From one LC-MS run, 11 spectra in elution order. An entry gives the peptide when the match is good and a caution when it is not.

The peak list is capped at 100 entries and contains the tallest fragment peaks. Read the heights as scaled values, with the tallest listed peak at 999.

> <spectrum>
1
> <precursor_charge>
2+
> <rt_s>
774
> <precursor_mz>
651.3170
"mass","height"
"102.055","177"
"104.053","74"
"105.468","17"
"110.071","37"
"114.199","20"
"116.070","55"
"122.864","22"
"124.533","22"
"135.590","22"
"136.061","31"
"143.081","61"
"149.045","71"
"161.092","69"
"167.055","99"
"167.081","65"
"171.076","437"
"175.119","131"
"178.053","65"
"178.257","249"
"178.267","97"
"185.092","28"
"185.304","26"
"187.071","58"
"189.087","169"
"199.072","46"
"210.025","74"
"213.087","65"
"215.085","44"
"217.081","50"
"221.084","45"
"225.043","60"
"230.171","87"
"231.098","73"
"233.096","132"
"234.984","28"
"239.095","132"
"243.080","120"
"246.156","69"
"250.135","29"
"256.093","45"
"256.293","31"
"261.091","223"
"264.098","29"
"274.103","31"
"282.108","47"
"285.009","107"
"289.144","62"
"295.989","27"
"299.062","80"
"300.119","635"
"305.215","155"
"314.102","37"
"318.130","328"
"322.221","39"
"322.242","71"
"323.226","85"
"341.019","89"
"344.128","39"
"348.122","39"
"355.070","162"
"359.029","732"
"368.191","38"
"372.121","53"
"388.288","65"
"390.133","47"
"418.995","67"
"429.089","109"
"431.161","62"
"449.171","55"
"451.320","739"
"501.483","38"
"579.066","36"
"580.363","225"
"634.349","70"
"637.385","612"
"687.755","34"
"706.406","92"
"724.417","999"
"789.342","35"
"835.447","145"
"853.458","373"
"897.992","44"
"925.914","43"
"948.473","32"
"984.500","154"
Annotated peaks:
451.320: y1+
580.363: y2+
637.385: y3+
724.417: y4+
853.458: y5+
984.500: y6+
189.087: b2+
318.130: b3+
449.171: b4+
706.406: y4-H2O+
835.447: y5-H2O+
171.076: b2-H2O+
300.119: b3-H2O+
431.161: b4-H2O+
161.092: a2+
187.071: GE internal
199.072: ES-H2O internal
213.087: TE-H2O internal
217.081: ES internal
231.098: TE internal
233.096: EM-CO internal
243.080: EM-H2O internal
256.093: ESG-H2O internal
261.091: EM internal
274.103: ESG internal
348.122: MES internal
372.121: EME-H2O internal
390.133: EME internal
102.055: E immonium
104.053: M immonium
305.215: cleaved tag
Proposed sequence: STEMESGEK[TMTpro]
ID confidence: almost certain, 99%
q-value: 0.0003

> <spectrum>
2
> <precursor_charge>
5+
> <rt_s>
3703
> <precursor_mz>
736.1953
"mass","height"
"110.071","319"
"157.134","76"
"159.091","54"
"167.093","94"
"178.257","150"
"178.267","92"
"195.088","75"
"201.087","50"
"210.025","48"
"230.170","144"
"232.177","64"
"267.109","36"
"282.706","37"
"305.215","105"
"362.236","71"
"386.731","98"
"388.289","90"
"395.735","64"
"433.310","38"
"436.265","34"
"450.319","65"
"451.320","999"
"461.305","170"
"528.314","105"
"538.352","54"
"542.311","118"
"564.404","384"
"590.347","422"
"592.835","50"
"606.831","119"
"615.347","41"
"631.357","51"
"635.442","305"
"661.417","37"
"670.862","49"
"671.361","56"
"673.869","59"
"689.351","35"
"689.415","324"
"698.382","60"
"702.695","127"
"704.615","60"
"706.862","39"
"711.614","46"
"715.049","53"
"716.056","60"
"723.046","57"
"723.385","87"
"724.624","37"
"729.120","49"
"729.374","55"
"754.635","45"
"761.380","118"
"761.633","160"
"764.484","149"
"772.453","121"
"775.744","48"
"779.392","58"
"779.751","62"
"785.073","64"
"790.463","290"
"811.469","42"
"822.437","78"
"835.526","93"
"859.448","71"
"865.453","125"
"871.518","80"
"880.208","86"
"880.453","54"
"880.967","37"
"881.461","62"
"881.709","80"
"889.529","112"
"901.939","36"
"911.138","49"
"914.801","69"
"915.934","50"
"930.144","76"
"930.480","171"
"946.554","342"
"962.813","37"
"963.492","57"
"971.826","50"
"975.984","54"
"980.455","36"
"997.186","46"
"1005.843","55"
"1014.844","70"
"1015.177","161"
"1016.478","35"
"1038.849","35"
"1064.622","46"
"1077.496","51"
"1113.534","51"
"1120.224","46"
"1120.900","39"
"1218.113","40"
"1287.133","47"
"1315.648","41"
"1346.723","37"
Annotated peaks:
451.320: y1+
564.404: y2+
282.706: y2++
635.442: y3+
764.484: y4+
835.526: y5+
1064.622: y8+
779.751: y16+++
822.437: y17+++
865.453: y18+++
911.138: y19+++
930.144: y20+++
362.236: b1+
461.305: b2+
590.347: b3+
689.415: b4+
790.463: b5+
889.529: b6+
946.554: b7+
542.311: b8++
606.831: b9++
670.862: b10++
723.046: b15+++
785.073: b16+++
971.826: b22+++
1014.844: b23+++
772.453: b5-H2O+
871.518: b6-H2O+
433.310: a2+
661.417: a4+
167.093: GH-CO internal
195.088: GH internal
201.087: AE internal
267.109: HE internal
110.071: H immonium
159.091: W immonium
305.215: cleaved tag
671.361: b10++ isotope
723.385: b15+++ isotope
930.480: y20+++ isotope
1015.177: b23+++ isotope
Proposed sequence: [TMTpro]-GVEVTVGHEQEEGGK[TMTpro]WPYAGTAEAIK[TMTpro] + a sodium ion in place of a proton (+21.982 Da) (site open)
ID confidence: highly likely, 90%

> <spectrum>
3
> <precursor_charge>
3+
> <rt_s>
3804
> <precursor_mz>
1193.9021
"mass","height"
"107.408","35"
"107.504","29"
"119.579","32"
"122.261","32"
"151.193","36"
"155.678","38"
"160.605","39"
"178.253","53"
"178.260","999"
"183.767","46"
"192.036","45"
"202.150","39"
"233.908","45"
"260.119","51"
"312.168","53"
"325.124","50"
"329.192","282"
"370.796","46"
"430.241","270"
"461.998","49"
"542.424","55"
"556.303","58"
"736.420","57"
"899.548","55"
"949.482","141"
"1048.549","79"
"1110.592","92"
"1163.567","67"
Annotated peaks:
329.192: y3+
430.241: y4+
1110.592: y11+
949.482: b6+
1048.549: b7+
1163.567: b8+
312.168: y3-NH3+
Proposed sequence: [TMTpro]-LGSEEEVDEDLTVDESSQDSPPSQASLTPGR picked at isotope +1
ID confidence: about even, 60%

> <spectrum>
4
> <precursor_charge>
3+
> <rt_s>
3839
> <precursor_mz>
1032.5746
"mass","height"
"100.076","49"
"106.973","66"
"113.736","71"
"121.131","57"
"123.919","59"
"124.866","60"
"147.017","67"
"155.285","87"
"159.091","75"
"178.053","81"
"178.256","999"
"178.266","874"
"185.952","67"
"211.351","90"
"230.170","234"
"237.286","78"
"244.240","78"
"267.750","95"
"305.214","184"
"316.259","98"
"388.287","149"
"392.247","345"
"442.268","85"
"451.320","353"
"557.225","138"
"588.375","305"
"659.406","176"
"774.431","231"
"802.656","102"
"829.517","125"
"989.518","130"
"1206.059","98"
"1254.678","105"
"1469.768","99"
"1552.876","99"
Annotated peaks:
451.320: y1+
829.517: y4+
392.247: b1+
588.375: b3+
659.406: b4+
774.431: b5+
989.518: b8+
159.091: W immonium
305.214: cleaved tag
Proposed sequence: [TMTpro]-SPVADSAGWVDVDK[TMTpro]ETLQHK[TMTpro] picked at isotope +1
ID confidence: highly likely, 90%
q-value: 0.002

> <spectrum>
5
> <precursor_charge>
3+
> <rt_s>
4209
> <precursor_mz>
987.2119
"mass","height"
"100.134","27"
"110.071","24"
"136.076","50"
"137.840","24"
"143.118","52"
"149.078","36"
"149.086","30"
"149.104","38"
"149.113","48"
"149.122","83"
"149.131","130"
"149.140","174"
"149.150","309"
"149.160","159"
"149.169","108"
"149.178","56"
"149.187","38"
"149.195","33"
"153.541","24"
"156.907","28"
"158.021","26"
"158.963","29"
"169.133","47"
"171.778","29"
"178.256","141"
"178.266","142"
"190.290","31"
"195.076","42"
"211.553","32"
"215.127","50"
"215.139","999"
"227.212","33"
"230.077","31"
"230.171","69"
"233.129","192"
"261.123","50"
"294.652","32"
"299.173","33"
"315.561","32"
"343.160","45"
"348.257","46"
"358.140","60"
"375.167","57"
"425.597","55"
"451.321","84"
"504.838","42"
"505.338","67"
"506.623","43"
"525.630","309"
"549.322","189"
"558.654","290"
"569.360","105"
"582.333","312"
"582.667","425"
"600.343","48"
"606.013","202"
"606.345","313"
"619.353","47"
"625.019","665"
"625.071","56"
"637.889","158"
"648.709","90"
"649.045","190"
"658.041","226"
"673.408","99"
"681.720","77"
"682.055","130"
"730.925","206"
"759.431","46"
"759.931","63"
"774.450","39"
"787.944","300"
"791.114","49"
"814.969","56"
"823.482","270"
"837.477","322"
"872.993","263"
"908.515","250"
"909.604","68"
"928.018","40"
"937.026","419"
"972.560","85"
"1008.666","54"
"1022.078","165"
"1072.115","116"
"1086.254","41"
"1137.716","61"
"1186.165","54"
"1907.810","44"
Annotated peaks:
215.139: y2+
909.604: b3+
1008.666: b4+
504.838: b4++
1137.716: b5+
569.360: b5++
637.889: b6++
673.408: b7++
730.925: b8++
759.431: b9++
787.944: b10++
837.477: b11++
872.993: b12++
908.515: b13++
937.026: b14++
1022.078: b16++
928.018: b14-H2O++
230.077: DGG internal
299.173: GVAA internal
343.160: LDN internal
375.167: NPY internal
110.071: H immonium
136.076: Y immonium
505.338: b4++ isotope
759.931: b9++ isotope
Proposed sequence: [TMTpro]-TK[TMTpro]AVEHADGGVAAGVAVLDNPYPV picked at isotope +1
ID confidence: highly likely, 95%
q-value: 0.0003

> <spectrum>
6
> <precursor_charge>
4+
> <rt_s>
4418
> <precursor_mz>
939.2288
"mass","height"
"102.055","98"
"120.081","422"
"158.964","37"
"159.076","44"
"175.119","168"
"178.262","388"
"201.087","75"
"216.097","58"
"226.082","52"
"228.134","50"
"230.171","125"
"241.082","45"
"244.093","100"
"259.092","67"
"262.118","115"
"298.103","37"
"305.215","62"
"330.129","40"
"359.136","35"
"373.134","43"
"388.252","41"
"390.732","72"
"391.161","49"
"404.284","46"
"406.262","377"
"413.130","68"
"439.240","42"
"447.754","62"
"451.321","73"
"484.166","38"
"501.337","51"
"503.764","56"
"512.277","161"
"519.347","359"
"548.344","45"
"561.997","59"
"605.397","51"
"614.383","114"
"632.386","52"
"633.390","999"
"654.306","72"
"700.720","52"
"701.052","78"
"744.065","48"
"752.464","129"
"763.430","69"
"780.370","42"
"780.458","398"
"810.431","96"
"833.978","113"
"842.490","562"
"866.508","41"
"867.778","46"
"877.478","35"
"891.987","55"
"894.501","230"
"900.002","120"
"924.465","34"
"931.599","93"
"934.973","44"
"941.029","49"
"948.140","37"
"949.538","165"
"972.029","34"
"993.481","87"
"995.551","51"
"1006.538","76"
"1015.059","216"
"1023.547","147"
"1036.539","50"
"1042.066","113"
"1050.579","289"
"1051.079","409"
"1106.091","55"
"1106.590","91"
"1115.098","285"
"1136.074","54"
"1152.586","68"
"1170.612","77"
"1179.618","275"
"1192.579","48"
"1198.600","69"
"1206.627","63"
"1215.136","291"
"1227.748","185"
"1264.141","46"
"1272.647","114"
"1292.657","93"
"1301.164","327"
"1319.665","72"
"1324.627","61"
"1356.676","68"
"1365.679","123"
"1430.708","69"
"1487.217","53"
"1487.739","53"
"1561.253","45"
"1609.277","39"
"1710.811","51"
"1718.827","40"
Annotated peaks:
175.119: y1+
931.599: y5+
1227.748: y8+
614.383: y8++
842.490: y11++
561.997: y11+++
900.002: y12++
949.538: y13++
1015.059: y14++
1050.579: y15++
700.720: y15+++
1115.098: y16++
1179.618: y17++
1215.136: y18++
810.431: y18+++
1272.647: y19++
1301.164: y20++
867.778: y20+++
1365.679: y21++
1487.217: y23++
406.262: b1+
519.347: b2+
633.390: b3+
780.458: b4+
894.501: b5+
1023.547: b6+
1152.586: b7+
1324.627: b9+
833.978: y11-NH3++
941.029: y13-NH3++
1006.538: y14-NH3++
1042.066: y15-NH3++
1106.091: y16-H2O++
1106.590: y16-NH3++
1170.612: y17-H2O++
1206.627: y18-NH3++
1264.141: y19-NH3++
1292.657: y20-NH3++
1356.676: y21-H2O++
1609.277: y25-NH3++
501.337: b2-H2O+
763.430: b4-NH3+
877.478: b5-NH3+
1192.579: b8-NH3+
605.397: a3+
752.464: a4+
866.508: a5+
995.551: a6+
201.087: AE internal
216.097: NE-CO internal
226.082: NE-H2O internal
228.134: LN internal
241.082: EE-H2O internal
244.093: NE internal
259.092: EE internal
262.118: NF internal
330.129: AEE internal
373.134: NEE internal
391.161: FNE internal
102.055: E immonium
120.081: F immonium
305.215: cleaved tag
701.052: y15+++ isotope
1051.079: y15++ isotope
Proposed sequence: [TMTpro]-TLNFNEEGDAEEAMVDNWRPAQPLK[TMTpro]NR picked at isotope +1
ID confidence: almost certain, 99%
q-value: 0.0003

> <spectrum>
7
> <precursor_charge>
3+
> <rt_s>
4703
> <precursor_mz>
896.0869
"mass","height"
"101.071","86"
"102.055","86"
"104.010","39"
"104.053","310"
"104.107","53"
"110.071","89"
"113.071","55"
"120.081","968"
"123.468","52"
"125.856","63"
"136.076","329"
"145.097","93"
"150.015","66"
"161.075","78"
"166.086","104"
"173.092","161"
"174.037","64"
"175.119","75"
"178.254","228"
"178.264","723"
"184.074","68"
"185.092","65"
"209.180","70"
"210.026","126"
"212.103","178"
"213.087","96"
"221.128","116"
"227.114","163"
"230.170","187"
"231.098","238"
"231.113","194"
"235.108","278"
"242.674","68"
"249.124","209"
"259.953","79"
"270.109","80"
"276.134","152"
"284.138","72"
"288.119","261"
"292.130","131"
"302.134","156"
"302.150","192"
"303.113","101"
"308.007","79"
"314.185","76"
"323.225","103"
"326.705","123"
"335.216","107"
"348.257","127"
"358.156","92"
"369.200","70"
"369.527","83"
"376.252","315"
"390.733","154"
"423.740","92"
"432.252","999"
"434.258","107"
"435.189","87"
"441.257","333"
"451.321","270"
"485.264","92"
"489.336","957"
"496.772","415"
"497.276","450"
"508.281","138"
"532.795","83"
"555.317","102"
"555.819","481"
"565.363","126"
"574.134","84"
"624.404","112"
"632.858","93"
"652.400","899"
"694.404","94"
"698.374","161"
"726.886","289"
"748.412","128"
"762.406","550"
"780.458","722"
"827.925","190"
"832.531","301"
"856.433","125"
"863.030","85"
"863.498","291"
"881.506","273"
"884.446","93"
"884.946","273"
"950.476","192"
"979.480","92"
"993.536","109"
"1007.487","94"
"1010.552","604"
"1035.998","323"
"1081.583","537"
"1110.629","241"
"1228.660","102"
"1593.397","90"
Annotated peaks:
166.086: y1+
434.258: b1+
1110.629: b4+
555.819: b4++
632.858: b6++
698.374: b7++
726.886: b8++
762.406: b9++
827.925: b10++
856.433: b11++
884.946: b12++
1007.487: b15++
1035.998: b16++
249.124: y2-CH4SO+
270.109: DPG internal
303.113: GGMG internal
102.055: E immonium
104.053: M immonium
120.081: F immonium
Proposed sequence: [TMTpro]-EEK[TMTpro]DPGMGAMGGMGGGMGGGM[Oxidation]F picked at isotope +1
ID confidence: about even, 50%
Could also be: [TMTpro]-EEK[TMTpro]DPGMGAMGGMGGGM[Oxidation]GGGMF picked at isotope +1, about even, 40%
These differ only in where the modification sits.

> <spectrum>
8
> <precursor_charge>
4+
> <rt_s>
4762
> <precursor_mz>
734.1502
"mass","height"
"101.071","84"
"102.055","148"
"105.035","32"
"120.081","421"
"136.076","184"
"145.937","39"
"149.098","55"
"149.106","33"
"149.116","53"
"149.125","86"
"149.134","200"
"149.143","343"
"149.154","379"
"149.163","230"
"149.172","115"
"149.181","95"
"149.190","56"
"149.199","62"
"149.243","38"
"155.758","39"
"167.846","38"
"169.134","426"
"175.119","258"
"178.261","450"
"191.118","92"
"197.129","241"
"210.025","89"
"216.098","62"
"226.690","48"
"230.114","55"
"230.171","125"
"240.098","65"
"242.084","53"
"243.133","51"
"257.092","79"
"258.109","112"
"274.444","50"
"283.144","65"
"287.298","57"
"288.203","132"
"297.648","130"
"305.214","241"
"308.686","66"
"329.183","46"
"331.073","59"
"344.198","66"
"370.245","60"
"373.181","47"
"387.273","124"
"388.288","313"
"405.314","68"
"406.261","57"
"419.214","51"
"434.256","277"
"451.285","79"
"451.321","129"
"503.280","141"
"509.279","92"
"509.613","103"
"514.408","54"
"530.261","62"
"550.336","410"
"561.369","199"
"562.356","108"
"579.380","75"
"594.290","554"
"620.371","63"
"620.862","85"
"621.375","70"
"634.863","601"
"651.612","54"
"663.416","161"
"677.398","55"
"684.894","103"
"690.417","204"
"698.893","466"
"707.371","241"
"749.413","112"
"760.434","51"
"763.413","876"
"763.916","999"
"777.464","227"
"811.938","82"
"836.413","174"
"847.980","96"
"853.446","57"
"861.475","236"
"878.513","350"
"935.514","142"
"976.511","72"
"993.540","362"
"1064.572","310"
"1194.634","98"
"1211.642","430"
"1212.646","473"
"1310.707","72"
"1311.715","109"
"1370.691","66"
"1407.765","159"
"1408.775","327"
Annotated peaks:
175.119: y1+
288.203: y2+
387.273: y3+
550.336: y4+
663.416: y5+
777.464: y6+
878.513: y7+
993.540: y8+
1064.572: y9+
1211.642: y10+
1310.707: y11+
1407.765: y12+
434.256: b1+
594.290: b2+
707.371: b3+
836.413: b4+
634.863: b5++
698.893: b6++
763.413: b7++
811.938: b8++
861.475: b9++
370.245: y3-NH3+
760.434: y6-NH3+
976.511: y8-NH3+
406.261: a1+
169.134: PV-CO internal
197.129: PV internal
216.098: TN internal
230.114: QE-CO internal
240.098: QE-H2O internal
243.133: LE internal
258.109: QE internal
329.183: TNL internal
344.198: PVF internal
530.261: PVFAD internal
561.369: K[TMTpro]Q internal
562.356: EK[TMTpro] internal
101.071: Q immonium
102.055: E immonium
120.081: F immonium
136.076: Y immonium
305.214: cleaved tag
763.916: b7++ isotope
1212.646: y10+ isotope
1311.715: y11+ isotope
1408.775: y12+ isotope
Proposed sequence: [TMTpro]-EC[Carbamidomethyl]LEK[TMTpro]QEPVFADTNLYVLR picked at isotope +1
ID confidence: almost certain, 99%
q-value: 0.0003

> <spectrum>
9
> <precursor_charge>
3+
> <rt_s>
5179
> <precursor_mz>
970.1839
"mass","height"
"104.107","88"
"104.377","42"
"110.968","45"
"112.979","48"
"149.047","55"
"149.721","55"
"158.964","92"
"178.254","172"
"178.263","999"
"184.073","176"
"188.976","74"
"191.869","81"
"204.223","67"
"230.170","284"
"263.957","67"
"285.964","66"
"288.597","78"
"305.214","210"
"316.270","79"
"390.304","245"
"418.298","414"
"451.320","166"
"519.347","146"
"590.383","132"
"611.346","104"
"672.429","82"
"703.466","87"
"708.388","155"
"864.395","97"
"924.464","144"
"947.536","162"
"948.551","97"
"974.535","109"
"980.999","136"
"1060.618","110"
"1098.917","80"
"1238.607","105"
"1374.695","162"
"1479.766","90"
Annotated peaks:
451.320: y1+
611.346: y2+
974.535: y5+
708.388: y9++
924.464: y13++
980.999: y14++
418.298: b1+
519.347: b2+
590.383: b3+
703.466: b4+
947.536: b6+
1060.618: b7+
390.304: a1+
305.214: cleaved tag
Proposed sequence: [TMTpro]-ITALEDISTEDGDRLYSLC[Carbamidomethyl]K[TMTpro] picked at isotope +1
ID confidence: almost certain, 99%
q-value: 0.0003

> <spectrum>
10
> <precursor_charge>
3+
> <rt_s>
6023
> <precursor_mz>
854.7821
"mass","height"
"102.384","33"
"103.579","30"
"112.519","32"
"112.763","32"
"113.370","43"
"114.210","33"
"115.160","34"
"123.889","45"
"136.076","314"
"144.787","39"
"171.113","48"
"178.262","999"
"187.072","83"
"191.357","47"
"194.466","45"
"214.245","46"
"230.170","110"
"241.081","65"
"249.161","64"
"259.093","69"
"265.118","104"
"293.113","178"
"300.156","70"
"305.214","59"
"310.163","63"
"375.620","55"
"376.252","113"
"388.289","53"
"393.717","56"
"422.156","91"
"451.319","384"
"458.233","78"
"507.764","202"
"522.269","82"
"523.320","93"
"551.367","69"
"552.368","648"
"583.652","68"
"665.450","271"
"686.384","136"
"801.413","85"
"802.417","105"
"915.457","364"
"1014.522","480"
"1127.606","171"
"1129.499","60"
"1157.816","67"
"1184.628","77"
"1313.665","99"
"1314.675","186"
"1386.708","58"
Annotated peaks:
451.319: y1+
552.368: y2+
665.450: y3+
376.252: b1+
523.320: b2+
686.384: b3+
801.413: b4+
915.457: b5+
1014.522: b6+
1127.606: b7+
1184.628: b8+
1313.665: b9+
171.113: LG internal
187.072: GE internal
241.081: EE-H2O internal
259.093: EE internal
265.118: EY-CO internal
293.113: EY internal
300.156: LGE internal
422.156: EYE internal
136.076: Y immonium
305.214: cleaved tag
Proposed sequence: [TMTpro]-AFYN[Deamidated]NVLGEYEEYITK[TMTpro]
ID confidence: highly likely, 95%
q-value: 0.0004

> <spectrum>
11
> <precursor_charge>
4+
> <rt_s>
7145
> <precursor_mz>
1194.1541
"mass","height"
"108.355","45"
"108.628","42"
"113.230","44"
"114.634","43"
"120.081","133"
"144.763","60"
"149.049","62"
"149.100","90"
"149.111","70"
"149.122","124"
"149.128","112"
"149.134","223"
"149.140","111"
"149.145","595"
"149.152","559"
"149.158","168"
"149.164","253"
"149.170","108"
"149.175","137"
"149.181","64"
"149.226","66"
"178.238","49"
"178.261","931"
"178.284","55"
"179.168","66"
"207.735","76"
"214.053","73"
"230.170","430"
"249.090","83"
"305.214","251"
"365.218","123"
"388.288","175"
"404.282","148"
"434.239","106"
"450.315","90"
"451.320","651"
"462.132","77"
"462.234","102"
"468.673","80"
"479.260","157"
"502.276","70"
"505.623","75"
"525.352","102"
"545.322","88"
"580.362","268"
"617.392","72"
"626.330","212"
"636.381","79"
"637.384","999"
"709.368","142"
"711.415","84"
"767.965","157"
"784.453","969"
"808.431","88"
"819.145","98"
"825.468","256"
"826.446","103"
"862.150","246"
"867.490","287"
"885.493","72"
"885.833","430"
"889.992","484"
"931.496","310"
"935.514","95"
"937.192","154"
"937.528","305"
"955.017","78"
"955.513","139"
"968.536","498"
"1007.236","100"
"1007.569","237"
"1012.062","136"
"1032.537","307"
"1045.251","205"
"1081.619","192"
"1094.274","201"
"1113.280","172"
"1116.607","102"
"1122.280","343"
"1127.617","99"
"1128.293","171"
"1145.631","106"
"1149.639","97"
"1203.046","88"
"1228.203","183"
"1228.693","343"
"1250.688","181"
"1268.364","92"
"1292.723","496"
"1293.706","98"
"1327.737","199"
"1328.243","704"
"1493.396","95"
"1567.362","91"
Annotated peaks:
451.320: y1+
580.362: y2+
637.384: y3+
784.453: y4+
931.496: y5+
1032.537: y6+
1145.631: y7+
404.282: b1+
617.392: b3+
525.352: b4++
711.415: b7++
767.965: b8++
825.468: b9++
889.992: b10++
955.513: b11++
1012.062: b12++
1228.203: b13++
819.145: b13+++
1292.723: b14++
862.150: b14+++
1328.243: b15++
885.833: b15+++
937.192: b17+++
1007.236: b19+++
1128.293: b22+++
867.490: y5-CH4SO+
968.536: y6-CH4SO+
1081.619: y7-CH4SO+
1127.617: y7-H2O+
1228.693: y8-CH4SO+
249.090: TM[Oxidation] internal
365.218: PGPI internal
120.081: F immonium
305.214: cleaved tag
937.528: b17+++ isotope
1007.569: b19+++ isotope
Proposed sequence: [TMTpro]-VNVK[TMTpro]NEEIDEMIK[TMTpro]EAPGPIN[Deamidated]FTVFLTM[Oxidation]FGEK[TMTpro]
ID confidence: about even, 45%
Could also be: [TMTpro]-VNVK[TMTpro]NEEIDEMIK[TMTpro]EAPGPINFTVFLTM[Oxidation]FGEK[TMTpro] picked at isotope +1, about even, 45%
A deamidated peptide is hard to tell from a heavier isotope of the unmodified one.

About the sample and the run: Sample origin: Mus musculus. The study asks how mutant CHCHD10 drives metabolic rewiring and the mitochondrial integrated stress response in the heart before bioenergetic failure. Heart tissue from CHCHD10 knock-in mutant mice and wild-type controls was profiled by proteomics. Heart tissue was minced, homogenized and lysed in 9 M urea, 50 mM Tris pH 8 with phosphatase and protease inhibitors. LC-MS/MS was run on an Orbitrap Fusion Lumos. Conditions of this sample: material: heart. Enzyme used for proteolysis: trypsin. Tandem mass spectra were obtained on Orbitrap Fusion Lumos by means of HCD fragmentation.